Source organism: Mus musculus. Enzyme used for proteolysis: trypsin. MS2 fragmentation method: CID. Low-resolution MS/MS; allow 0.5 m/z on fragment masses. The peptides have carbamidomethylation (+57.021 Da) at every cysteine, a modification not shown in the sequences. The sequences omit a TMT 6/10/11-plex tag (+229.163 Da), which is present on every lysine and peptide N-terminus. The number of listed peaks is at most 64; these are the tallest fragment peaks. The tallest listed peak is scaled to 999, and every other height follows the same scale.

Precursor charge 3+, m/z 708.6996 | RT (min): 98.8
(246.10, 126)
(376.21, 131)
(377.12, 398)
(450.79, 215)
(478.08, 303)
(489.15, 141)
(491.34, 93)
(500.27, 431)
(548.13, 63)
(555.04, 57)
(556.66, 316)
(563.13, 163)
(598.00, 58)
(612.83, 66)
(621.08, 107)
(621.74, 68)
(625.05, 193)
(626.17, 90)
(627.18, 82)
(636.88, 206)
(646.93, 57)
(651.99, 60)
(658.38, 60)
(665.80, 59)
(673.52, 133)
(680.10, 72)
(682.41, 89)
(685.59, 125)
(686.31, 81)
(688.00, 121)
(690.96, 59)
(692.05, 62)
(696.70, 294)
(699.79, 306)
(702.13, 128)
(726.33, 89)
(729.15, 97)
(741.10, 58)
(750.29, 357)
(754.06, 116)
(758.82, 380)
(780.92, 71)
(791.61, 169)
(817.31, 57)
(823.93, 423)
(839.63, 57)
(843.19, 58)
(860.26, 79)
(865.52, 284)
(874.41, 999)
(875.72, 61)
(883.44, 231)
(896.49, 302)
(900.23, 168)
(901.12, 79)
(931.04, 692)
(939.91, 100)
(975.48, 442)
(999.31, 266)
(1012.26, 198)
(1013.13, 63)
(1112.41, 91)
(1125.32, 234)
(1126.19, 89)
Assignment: TLADVNGVIEEEFTMAR
Reliability: 99%
PTMs: only the fixed ones
Theoretical neutral mass: 2123.0772 Da
Precursor error: -0.1 ppm
Explained intensity: 67%
Backbone bonds with an ion: 12 of 16
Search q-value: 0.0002
Residues whose order the peaks leave open: T1-V5
Ions assigned:
(246.10, 126) y2
(376.21, 131) ?
(377.12, 398) y3
(450.79, 215) b7++
(478.08, 303) y4
(489.15, 141) ?
(491.34, 93) b8-H2O++
(500.27, 431) b8++
(548.13, 63) ?
(555.04, 57) ?
(556.66, 316) b9++
(563.13, 163) y9++
(598.00, 58) ?
(612.83, 66) ?
(621.08, 107) b10++
(621.74, 68) ?
(625.05, 193) y5
(626.17, 90) y5 iso1
(627.18, 82) ?
(636.88, 206) ?
(646.93, 57) ?
(651.99, 60) ?
(658.38, 60) ?
(665.80, 59) ?
(673.52, 133) ?
(680.10, 72) ?
(682.41, 89) ?
(685.59, 125) b11++
(686.31, 81) ?
(688.00, 121) ?
(690.96, 59) ?
(692.05, 62) ?
(696.70, 294) ?
(699.79, 306) ?
(702.13, 128) ?
(726.33, 89) ?
(729.15, 97) b5
(741.10, 58) ?
(750.29, 357) b12++
(754.06, 116) y6
(758.82, 380) ?
(780.92, 71) ?
(791.61, 169) ?
(817.31, 57) ?
(823.93, 423) b13++
(839.63, 57) ?
(843.19, 58) b6
(860.26, 79) ?
(865.52, 284) b14-H2O++
(874.41, 999) b14++
(875.72, 61) ?
(883.44, 231) y7 or b7-NH3
(896.49, 302) ?
(900.23, 168) b7
(901.12, 79) b7 iso1
(931.04, 692) b15-H2O++
(939.91, 100) b15++
(975.48, 442) b16++
(999.31, 266) b8
(1012.26, 198) y8
(1013.13, 63) y8 iso1
(1112.41, 91) b9
(1125.32, 234) y9
(1126.19, 89) y9 iso1